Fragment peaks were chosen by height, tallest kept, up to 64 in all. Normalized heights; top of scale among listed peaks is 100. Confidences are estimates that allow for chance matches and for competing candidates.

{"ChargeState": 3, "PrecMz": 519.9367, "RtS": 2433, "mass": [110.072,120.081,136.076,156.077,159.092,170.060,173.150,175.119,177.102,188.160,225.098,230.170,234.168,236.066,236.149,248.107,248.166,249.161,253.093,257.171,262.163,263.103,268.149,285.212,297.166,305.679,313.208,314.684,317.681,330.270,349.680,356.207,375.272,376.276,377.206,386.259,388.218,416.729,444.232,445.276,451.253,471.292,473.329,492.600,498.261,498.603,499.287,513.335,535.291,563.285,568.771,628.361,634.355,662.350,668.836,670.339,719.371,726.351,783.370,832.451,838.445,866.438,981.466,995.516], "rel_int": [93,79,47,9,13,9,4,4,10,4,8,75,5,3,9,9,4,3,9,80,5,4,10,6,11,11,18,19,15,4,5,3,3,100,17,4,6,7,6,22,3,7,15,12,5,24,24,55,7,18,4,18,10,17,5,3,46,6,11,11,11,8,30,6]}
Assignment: (+229.16)-M(+15.99)WYGFDHK(+229.16) (confidence 0.99)
Backbone bonds with an ion: 7 of 7
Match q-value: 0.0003
Protein match: Sodium/hydrogen exchanger 9 (Slc9a9, D4A7H1)
Position in protein: 527-534
Taxon: Rattus norvegicus
Measured neutral mass: 1556.788 Da
Peak identities: 110.072 is imm(H), 120.081 is imm(F), 136.076 is imm(Y), 159.092 is imm(W), 225.098 is internal DH-CO, 230.170 is tag ion, 253.093 is internal DH, 257.171 is y2++, 263.103 is internal FD, 305.679 is y3-H2O++, 314.684 is y3++, 376.276 is y1, 377.206 is b1, 388.218 is y4++, 416.729 is y5++, 498.261 is y6++, 498.603 is prec-CH4SO+++, 499.287 is b2-CH4SO, 513.335 is y2, 535.291 is a2, 563.285 is b2, 628.361 is y3, 662.350 is b3-CH4SO, 719.371 is b4-CH4SO, 726.351 is b3, 783.370 is b4, 832.451 is y5, 866.438 is b5-CH4SO, 981.466 is b6-CH4SO, 995.516 is y6

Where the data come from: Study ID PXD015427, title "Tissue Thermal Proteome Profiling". The sample was obtained from Rattus norvegicus. Thermal proteome profiling is applied to tissues from animals dosed with the histone deacetylase inhibitor panobinostat, and to whole blood, to map proteome-wide thermal stability and organ-specific target and off-target engagement. Samples heated across a temperature range are multiplexed with TMT10 labels, so each run holds several temperature points. Proteolysis was carried out with trypsin. Run on Q Exactive, fragmented with HCD.